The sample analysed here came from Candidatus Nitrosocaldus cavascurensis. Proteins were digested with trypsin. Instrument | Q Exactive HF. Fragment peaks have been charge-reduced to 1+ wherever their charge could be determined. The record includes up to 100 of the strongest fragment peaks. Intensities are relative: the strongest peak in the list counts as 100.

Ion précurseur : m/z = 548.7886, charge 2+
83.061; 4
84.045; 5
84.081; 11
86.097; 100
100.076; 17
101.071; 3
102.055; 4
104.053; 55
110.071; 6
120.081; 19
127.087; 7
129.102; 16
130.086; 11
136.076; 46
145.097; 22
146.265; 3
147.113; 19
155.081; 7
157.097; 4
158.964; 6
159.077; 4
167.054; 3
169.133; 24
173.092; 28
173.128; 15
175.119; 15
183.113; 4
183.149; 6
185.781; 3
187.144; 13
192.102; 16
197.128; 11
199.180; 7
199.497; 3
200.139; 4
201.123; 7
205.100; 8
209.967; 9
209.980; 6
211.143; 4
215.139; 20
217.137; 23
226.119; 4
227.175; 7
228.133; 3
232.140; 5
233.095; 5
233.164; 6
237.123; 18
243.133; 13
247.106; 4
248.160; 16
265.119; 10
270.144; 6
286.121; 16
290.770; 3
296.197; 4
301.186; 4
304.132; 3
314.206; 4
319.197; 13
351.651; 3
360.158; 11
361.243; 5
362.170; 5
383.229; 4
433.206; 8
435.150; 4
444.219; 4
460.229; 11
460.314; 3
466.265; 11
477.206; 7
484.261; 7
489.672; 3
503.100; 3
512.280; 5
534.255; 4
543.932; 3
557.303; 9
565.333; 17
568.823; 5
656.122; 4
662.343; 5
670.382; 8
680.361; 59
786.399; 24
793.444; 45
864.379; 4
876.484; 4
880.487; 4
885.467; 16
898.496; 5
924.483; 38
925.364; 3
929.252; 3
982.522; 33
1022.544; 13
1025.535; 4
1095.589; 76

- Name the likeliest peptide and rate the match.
  ATMIDVFATK
Confidence: high

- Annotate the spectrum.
  * 84.081 = imm(K-NH3)
* 86.097 = imm(L/I)
* 104.053 = imm(M)
* 120.081 = imm(F)
* 129.102 = y1-H2O
* 130.086 = y1-NH3
* 145.097 = a2
* 147.113 = y1
* 155.081 = b2-H2O
* 173.092 = b2
* 205.100 = int. TM-CO
* 233.095 = int. TM
* 248.160 = y2
* 286.121 = b3-H2O
* 301.186 = y3-H2O
* 304.132 = b3
* 319.197 = y3
* 360.158 = int. MID
* 362.170 = int. DVF
* 433.206 = int. DVFA
* 466.265 = y4
* 565.333 = y5
* 662.343 = y6-H2O
* 680.361 = y6
* 793.444 = y7
* 924.483 = y8
* 1025.535 = y9

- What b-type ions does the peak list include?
  b2 and b3.

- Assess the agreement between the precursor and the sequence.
  The deviation from the calculated m/z of 548.7890 is -0.7 ppm.

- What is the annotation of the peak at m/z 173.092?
  The identity of the m/z 173.092 peak is b2: the first 2 residues (AT), charge 1+.

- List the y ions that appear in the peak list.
  y1, y2, y3, y4, y5, y6, y7, y8 and y9.